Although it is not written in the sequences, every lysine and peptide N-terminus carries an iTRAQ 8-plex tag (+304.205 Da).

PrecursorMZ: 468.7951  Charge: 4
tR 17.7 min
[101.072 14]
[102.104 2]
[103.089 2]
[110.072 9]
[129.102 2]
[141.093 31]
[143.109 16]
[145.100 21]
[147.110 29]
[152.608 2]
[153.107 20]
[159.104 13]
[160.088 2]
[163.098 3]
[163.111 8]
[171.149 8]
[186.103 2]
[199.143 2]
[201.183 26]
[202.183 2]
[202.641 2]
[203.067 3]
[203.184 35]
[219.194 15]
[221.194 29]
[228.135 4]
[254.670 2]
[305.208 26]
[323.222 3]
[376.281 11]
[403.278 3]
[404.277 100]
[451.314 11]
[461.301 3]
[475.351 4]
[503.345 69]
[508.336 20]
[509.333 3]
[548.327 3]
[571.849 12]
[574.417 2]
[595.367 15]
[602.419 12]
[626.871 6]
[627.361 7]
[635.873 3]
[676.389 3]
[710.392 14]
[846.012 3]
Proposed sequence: VVVQKDSGK - 0.99
Modified residues: only the fixed ones | Formula: C62[13C]21H146N21[15N]3O23 | Intensity explained: 50% | Stretches of unproven order: none
Fragment matches:
451.314  y1
508.336  y2
254.670  y2++
595.367  y3
710.392  y4
571.849  y5++
635.873  y6++
404.277  b1
503.345  b2
626.871  y6-H2O++
627.361  y6-NH3++
376.281  a1
475.351  a2
574.417  a3
171.149  internal VV-CO
199.143  internal VV
548.327  internal KD
676.389  internal QKD
305.208  tag ion

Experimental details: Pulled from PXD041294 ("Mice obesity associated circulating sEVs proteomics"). Proteolytic enzyme: trypsin. MS instrument: Q Exactive.